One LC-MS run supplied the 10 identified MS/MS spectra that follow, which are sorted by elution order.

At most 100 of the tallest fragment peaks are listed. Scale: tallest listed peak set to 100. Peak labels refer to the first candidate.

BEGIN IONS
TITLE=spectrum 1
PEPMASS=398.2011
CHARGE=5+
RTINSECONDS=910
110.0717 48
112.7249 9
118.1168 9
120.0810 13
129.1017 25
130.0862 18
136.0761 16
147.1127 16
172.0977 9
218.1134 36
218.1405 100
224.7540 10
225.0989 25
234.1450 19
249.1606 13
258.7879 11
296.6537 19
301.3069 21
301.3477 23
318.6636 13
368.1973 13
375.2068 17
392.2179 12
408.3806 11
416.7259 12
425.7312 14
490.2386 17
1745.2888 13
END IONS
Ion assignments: 147.11 (y1 +K), 234.15 (y2 +S), 368.20 (y6^2+), 490.24 (y8^2+ +DE), 225.10 (b2 +SH), 318.66 (b6^2+), 375.21 (b7^2+ +L), 425.73 (b8^2+ +T), 129.10 (y1-H2O), 130.09 (y1-NH3), 416.73 (b8-H2O^2+), 110.07 (H immonium)
Call: SHGRTPLTSADEHNIHSK
Confidence in the match: probable
Precursor mass error: +1.2 ppm

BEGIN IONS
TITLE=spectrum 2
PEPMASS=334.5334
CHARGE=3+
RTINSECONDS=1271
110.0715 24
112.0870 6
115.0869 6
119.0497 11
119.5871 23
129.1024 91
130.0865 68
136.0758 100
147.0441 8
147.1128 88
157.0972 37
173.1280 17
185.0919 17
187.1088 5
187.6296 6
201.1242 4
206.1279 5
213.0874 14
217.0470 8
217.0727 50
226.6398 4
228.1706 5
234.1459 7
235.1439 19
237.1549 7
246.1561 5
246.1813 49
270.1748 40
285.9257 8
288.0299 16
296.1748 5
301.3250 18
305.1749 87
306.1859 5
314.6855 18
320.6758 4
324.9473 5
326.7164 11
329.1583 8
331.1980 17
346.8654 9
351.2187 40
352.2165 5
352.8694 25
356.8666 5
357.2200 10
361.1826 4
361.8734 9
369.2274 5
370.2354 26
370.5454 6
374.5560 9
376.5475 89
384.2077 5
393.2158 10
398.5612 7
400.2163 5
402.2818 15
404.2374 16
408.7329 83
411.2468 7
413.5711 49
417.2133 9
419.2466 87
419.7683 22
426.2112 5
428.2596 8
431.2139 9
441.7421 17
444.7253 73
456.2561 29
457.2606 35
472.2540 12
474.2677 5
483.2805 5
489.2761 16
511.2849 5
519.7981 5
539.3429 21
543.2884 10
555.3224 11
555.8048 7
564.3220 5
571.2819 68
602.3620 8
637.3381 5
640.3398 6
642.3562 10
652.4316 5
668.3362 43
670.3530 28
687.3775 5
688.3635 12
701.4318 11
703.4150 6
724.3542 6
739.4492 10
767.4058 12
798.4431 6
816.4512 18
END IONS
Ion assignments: 147.11 (y1 +K), 402.28 (y3 +VR), 539.34 (y4 +H), 270.17 (y4^2+), 652.43 (y5 +L), 326.72 (y5^2+), 739.45 (y6 +S), 370.24 (y6^2+), 419.77 (y7^2+ +V), 129.10 (y1-H2O), 130.09 (y1-NH3), 419.25 (b7-H2O^2+), 235.14 (a2), 110.07 (H immonium), 112.09 (R-NH3 immonium), 136.08 (Y immonium)
Call: YVSLHVRK
Confidence in the match: secure
Precursor mass error: -3.4 ppm

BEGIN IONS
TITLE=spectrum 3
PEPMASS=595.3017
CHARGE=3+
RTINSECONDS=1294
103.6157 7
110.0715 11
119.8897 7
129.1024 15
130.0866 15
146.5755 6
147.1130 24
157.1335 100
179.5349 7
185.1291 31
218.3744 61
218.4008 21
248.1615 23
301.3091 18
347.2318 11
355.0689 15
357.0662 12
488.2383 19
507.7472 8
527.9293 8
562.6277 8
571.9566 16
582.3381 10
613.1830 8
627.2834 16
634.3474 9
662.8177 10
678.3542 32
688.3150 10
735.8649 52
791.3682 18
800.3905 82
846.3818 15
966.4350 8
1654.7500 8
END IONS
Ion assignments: 147.11 (y1 +K), 248.16 (y2 +T), 347.23 (y3 +V), 634.35 (y6 +GTE), 678.35 (y13^2+), 735.86 (y14^2+ +D), 800.39 (y15^2+ +E), 185.13 (b2 +AL), 129.10 (y1-H2O), 130.09 (y1-NH3), 157.13 (a2), 110.07 (H immonium)
Call: ALEDGGQRSVHGTEVTK
Confidence in the match: probable
Precursor mass error: -1.6 ppm

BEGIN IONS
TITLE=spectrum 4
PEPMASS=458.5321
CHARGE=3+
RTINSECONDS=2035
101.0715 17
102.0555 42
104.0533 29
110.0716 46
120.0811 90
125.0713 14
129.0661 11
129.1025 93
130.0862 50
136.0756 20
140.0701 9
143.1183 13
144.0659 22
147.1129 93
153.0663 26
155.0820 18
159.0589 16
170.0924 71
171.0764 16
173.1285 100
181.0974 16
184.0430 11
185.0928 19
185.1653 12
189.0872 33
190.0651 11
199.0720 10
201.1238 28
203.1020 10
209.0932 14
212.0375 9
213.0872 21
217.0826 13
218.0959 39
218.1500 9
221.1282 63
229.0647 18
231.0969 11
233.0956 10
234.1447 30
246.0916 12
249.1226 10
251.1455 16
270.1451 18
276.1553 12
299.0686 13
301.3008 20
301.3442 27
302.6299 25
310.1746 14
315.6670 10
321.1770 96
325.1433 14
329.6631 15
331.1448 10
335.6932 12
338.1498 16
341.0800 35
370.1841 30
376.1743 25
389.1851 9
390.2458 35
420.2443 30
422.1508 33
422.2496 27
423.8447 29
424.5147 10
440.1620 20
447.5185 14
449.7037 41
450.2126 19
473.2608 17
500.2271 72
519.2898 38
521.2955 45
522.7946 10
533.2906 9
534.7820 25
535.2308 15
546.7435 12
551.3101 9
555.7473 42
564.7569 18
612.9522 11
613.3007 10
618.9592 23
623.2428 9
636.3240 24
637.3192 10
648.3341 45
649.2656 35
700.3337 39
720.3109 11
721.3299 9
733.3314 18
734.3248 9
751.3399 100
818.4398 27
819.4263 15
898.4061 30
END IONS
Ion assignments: 147.11 (y1 +K), 390.25 (y3 +SR), 519.29 (y4 +E), 648.33 (y5 +E), 751.34 (y6 +C), 376.17 (y6^2+), 898.41 (y7 +F), 449.70 (y7^2+), 500.23 (y8^2+ +T), 564.76 (y9^2+ +E), 246.09 (b2 +NM), 623.24 (b5 +ETF), 129.10 (y1-H2O), 130.09 (y1-NH3), 251.15 (y4-H2O^2+), 315.67 (y5-H2O^2+), 733.33 (y6-H2O), 734.32 (y6-NH3), 555.75 (y9-H2O^2+), 229.06 (b2-NH3), 218.10 (a2), 102.06 (E immonium), 104.05 (M immonium), 120.08 (F immonium)
Call: NMETFCEESRK
Confidence in the match: secure
Precursor mass error: -0.5 ppm

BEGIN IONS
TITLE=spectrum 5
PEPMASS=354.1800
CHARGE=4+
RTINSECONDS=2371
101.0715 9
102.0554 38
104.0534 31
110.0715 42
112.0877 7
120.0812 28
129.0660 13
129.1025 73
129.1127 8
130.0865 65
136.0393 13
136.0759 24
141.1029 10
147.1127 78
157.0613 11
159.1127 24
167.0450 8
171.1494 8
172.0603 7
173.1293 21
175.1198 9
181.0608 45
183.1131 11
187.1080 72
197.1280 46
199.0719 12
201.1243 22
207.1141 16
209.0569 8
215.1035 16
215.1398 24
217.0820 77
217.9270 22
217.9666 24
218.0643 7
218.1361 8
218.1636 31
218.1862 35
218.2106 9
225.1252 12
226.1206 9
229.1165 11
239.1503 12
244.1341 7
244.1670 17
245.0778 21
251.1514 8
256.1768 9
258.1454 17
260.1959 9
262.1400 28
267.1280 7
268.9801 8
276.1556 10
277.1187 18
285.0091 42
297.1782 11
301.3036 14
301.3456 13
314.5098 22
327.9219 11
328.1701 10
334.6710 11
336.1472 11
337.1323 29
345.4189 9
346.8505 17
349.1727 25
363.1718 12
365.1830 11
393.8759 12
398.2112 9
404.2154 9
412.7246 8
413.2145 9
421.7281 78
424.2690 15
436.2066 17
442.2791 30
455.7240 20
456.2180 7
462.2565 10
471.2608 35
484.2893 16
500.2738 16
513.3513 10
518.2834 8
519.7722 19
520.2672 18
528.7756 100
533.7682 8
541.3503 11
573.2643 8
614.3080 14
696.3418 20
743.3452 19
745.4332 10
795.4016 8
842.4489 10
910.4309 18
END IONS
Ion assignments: 147.11 (y1 +K), 262.14 (y2 +D), 349.17 (y3 +S), 436.21 (y4 +S), 573.26 (y5 +H), 365.18 (y6^2+ +R), 842.45 (y7 +L), 421.73 (y7^2+), 471.26 (y8^2+ +V), 314.51 (y8^3+), 528.78 (y9^2+ +D), 245.08 (b2 +DE), 129.10 (y1-H2O), 130.09 (y1-NH3), 412.72 (y7-H2O^2+), 413.21 (y7-NH3^2+), 462.26 (y8-H2O^2+), 519.77 (y9-H2O^2+), 520.27 (y9-NH3^2+), 217.08 (a2), 484.29 (int. DVLR), 102.06 (E immonium), 110.07 (H immonium), 112.09 (R-NH3 immonium), 129.11 (R immonium)
Call: DEIDVLRHSSDK
Confidence in the match: secure
Precursor mass error: +0.9 ppm

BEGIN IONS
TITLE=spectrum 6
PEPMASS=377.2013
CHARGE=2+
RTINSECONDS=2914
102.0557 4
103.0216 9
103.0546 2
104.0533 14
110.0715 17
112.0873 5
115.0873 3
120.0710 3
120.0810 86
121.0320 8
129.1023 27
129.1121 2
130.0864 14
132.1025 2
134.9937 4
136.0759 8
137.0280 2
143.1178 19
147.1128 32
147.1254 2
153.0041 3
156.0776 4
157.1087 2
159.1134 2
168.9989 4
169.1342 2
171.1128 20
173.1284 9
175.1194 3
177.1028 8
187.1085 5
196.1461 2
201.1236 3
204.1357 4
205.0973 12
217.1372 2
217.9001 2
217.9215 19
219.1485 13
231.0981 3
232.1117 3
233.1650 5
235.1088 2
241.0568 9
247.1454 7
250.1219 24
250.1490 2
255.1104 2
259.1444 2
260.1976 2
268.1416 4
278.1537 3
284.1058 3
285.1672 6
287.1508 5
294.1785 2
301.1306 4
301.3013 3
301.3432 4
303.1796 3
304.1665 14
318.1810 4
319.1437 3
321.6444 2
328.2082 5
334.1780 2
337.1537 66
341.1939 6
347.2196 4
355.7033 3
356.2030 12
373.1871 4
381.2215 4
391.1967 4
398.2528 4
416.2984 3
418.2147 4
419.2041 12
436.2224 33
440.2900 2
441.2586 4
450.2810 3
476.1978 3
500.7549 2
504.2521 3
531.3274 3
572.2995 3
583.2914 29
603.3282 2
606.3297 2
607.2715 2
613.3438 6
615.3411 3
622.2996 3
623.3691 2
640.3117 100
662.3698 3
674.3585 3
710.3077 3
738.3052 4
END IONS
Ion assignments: 147.11 (y1 +K), 250.12 (y2 +C), 337.15 (y3 +S), 436.22 (y4 +V), 583.29 (y5 +F), 640.31 (y6 +G), 171.11 (b2 +LG), 318.18 (b3 +F), 129.10 (y1-H2O), 130.09 (y1-NH3), 232.11 (y2-H2O), 319.14 (y3-H2O), 418.21 (y4-H2O), 622.30 (y6-H2O), 143.12 (a2), 159.11 (int. VS-CO), 177.10 (int. GF-CO), 187.11 (int. VS), 205.10 (int. GF), 219.15 (int. FV-CO), 247.15 (int. FV), 304.17 (int. GFV), 334.18 (int. FVS), 391.20 (int. GFVS), 120.08 (F immonium)
Call: LGFVSCK
Confidence in the match: secure
Precursor mass error: -1.4 ppm

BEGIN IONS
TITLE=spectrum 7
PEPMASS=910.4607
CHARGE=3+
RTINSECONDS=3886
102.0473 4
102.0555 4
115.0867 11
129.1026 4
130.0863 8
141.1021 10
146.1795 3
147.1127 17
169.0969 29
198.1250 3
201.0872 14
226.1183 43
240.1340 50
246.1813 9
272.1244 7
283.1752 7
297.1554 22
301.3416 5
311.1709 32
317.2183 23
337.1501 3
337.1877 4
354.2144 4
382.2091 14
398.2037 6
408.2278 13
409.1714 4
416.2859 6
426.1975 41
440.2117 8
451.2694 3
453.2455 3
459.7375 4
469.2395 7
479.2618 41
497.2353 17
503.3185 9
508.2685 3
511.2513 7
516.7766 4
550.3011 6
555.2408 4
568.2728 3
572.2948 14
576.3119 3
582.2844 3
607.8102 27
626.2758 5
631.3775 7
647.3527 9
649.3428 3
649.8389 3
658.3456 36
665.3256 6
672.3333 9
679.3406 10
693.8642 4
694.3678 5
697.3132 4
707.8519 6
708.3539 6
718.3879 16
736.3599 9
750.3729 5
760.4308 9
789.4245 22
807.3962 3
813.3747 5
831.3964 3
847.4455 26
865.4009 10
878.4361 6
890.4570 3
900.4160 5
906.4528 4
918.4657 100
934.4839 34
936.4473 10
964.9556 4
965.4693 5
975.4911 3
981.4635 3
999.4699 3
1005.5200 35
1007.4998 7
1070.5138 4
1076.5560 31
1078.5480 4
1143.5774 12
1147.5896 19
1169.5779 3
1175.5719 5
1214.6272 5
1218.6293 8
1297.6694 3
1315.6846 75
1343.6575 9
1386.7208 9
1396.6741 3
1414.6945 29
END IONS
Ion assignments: 147.11 (y1 +K), 246.18 (y2 +V), 317.22 (y3 +A), 416.29 (y4 +V), 503.32 (y5 +S), 631.38 (y6 +Q), 847.45 (y8 +SE), 934.48 (y9 +S), 1005.52 (y10 +A), 1076.56 (y11 +A), 1147.59 (y12 +A), 1218.63 (y13 +A), 1315.68 (y14 +P), 658.35 (y14^2+), 1386.72 (y15 +A), 693.86 (y15^2+), 906.45 (y19^2+), 169.10 (b2 +AP), 240.13 (b3 +A), 337.19 (b4 +P), 408.23 (b5 +A), 479.26 (b6 +A), 576.31 (b7 +P), 647.35 (b8 +A), 718.39 (b9 +A), 789.42 (b10 +A), 918.47 (b11 +E), 1143.58 (b13 +PQ), 1343.66 (b15 +AE), 1414.69 (b16 +A), 129.10 (y1-H2O), 130.09 (y1-NH3), 1297.67 (y14-H2O), 649.34 (y14-H2O^2+), 649.84 (y14-NH3^2+), 1396.67 (b16-H2O), 141.10 (a2), 451.27 (a6), 198.13 (int. PQ-CO), 201.09 (int. AE), 226.12 (int. PQ), 272.12 (int. AAE), 297.16 (int. PQA), 311.17 (int. APAA), 382.21 (int. PAAAA), 426.20 (int. AEPQ), 440.21 (int. PAAAE), 469.24 (int. PAAAAS), 497.24 (int. PQAEA), 102.06 (E immonium), 694.37 (y15^2+ isotope)
Call: APAPAAPAAAEPQAEAPAAAASSEQSVAVK
Confidence in the match: probable
Precursor mass error: -2.4 ppm

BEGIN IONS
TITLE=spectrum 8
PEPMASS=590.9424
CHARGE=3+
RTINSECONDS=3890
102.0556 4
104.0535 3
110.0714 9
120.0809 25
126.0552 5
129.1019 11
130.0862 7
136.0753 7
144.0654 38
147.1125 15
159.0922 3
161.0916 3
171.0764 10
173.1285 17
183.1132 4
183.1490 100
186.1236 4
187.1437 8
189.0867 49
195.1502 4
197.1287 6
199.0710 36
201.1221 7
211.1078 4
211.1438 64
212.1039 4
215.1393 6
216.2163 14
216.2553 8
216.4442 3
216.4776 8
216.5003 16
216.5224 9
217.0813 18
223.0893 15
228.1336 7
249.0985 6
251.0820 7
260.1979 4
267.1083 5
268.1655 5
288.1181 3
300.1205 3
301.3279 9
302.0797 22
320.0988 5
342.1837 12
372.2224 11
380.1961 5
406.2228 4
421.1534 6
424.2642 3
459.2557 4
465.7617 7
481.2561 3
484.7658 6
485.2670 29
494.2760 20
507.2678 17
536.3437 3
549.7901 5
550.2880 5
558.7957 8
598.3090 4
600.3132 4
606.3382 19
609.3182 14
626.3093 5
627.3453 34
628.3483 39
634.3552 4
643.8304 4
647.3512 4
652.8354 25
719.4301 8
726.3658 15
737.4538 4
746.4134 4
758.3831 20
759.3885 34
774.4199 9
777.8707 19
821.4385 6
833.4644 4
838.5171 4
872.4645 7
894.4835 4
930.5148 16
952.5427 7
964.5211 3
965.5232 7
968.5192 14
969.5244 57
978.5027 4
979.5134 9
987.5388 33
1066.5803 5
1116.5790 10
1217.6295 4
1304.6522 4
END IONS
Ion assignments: 147.11 (y1 +K), 406.22 (y3 +RC), 507.27 (y4 +T), 606.34 (y5 +V), 833.46 (y7 +NL), 930.51 (y8 +P), 465.76 (y8^2+), 987.54 (y9 +G), 494.28 (y9^2+), 1116.58 (y10 +E), 558.80 (y10^2+), 1217.63 (y11 +T), 609.32 (y11^2+), 1304.65 (y12 +S), 652.84 (y12^2+), 726.37 (y13^2+ +F), 777.87 (y14^2+ +C), 217.08 (b2 +DT), 129.10 (y1-H2O), 130.09 (y1-NH3), 969.52 (y9-H2O), 485.27 (y9-H2O^2+), 549.79 (y10-H2O^2+), 600.31 (y11-H2O^2+), 643.83 (y12-H2O^2+), 199.07 (b2-H2O), 302.08 (b3-H2O), 189.09 (a2), 173.13 (int. VT-CO), 183.11 (int. VT-H2O), 201.12 (int. VT), 212.10 (int. PN), 223.09 (int. CF-CO), 228.13 (int. NL), 251.08 (int. CF), 288.12 (int. TEG), 102.06 (E immonium), 120.08 (F immonium), 550.29 (y10-H2O^2+ isotope)
Call: DTCFSTEGPNLVTRCK
Confidence in the match: secure
Precursor mass error: -1.3 ppm

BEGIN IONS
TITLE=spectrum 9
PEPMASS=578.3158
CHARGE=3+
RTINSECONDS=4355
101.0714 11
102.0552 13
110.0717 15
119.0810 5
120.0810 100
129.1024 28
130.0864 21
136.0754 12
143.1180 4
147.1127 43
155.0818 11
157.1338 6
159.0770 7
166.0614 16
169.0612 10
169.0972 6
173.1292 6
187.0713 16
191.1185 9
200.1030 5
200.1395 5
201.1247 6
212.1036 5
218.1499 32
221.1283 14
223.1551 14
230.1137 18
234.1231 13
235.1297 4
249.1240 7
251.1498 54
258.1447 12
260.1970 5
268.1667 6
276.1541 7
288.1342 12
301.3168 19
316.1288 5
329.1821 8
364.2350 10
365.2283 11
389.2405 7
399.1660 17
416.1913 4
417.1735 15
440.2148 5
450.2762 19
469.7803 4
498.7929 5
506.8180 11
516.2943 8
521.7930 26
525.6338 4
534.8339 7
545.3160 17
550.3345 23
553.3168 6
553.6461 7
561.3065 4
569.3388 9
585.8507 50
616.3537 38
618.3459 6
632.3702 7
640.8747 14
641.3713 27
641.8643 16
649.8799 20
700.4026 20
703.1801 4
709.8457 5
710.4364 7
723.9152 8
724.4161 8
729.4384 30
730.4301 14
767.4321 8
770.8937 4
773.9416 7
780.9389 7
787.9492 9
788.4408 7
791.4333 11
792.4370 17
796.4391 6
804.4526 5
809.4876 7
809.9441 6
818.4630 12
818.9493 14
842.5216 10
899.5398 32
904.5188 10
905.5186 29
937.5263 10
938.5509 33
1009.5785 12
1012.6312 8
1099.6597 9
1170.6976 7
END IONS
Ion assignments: 147.11 (y1 +K), 545.32 (y4 +NQR), 616.35 (y5 +A), 729.44 (y6 +L), 842.52 (y7 +L), 899.54 (y8 +G), 450.28 (y8^2+), 1012.63 (y9 +L), 506.82 (y9^2+), 1099.66 (y10 +S), 550.33 (y10^2+), 1170.70 (y11 +A), 585.85 (y11^2+), 649.88 (y12^2+ +Q), 700.40 (y13^2+ +T), 773.94 (y14^2+ +F), 516.29 (y14^3+), 187.07 (b2 +EG), 129.10 (y1-H2O), 130.09 (y1-NH3), 640.87 (y12-H2O^2+), 641.37 (y12-NH3^2+), 169.06 (b2-H2O), 316.13 (b3-H2O), 417.17 (b4-H2O), 102.06 (a1), 159.08 (a2), 173.13 (int. SL-CO), 200.10 (int. QA), 201.12 (int. SL), 212.10 (int. TQ-H2O), 221.13 (int. FT-CO), 230.11 (int. TQ), 249.12 (int. FT), 258.14 (int. SLG), 329.18 (int. ASLG), 101.07 (Q immonium), 120.08 (F immonium)
Call: EGFTQASLGLLANQRK
Confidence in the match: secure
Precursor mass error: -0.7 ppm
Apparently also in the isolation window: LHISMLALEK (2+), giving 251.15 (b2), 276.15 (y2), 364.24 (b3), 389.24 (y3), 791.43 (y7), 904.52 (y8)

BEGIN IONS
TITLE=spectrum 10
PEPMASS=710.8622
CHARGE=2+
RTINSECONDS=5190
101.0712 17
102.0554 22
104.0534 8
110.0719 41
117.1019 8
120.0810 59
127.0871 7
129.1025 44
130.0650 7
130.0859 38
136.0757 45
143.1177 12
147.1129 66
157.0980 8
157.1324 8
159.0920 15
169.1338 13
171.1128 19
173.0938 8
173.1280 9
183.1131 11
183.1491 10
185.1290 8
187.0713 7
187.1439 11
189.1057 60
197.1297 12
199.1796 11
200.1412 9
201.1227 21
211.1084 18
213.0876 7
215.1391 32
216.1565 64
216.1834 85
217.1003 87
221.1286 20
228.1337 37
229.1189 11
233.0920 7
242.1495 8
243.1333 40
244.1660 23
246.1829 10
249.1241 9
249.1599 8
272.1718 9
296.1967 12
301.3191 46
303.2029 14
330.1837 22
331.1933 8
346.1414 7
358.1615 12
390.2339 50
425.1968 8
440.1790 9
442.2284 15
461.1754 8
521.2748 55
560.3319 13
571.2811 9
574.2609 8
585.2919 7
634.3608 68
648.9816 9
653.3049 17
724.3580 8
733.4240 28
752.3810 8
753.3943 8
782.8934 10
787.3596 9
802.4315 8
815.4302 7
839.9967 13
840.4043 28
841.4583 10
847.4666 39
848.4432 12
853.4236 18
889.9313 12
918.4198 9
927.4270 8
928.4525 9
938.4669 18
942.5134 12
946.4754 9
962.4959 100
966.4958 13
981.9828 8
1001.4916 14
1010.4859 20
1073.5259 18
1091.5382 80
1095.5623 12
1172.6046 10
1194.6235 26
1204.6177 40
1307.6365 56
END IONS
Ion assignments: 147.11 (y1 +K), 246.18 (y2 +V), 303.20 (y3 +G), 390.23 (y4 +S), 521.27 (y5 +M), 634.36 (y6 +L), 733.42 (y7 +V), 847.47 (y8 +N), 962.50 (y9 +D), 1091.54 (y10 +E), 1204.62 (y11 +L), 1307.64 (y12 +C), 217.10 (b2 +IC), 330.18 (b3 +L), 574.26 (b5 +ED), 787.36 (b7 +NV), 129.10 (y1-H2O), 130.09 (y1-NH3), 1073.53 (y10-H2O), 189.11 (a2), 346.14 (int. CLE), 358.16 (int. LED), 442.23 (int. DNVL), 102.06 (E immonium), 104.05 (M immonium)
Call: ICLEDNVLMSGVK
Confidence in the match: secure
Precursor mass error: -0.2 ppm
Apparently also in the isolation window: VQVELTVLDYDK (2+), giving 228.13 (b2), 752.38 (y6), 853.42 (y7), 1095.56 (y9), 1194.62 (y10)

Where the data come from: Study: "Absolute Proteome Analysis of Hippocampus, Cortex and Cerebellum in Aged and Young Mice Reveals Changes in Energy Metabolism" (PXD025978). Source species: Mus musculus. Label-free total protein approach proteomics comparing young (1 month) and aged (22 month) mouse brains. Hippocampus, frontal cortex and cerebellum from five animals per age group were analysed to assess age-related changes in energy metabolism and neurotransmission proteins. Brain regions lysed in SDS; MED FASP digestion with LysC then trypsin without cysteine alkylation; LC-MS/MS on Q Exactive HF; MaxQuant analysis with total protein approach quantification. Conditions of this sample: strain: C57BL/10J; extract: SDS lysate, MED FASP LysC and trypsin digest. Protein digestion was performed with trypsin. Recorded with HCD fragmentation (instrument: Q Exactive HF).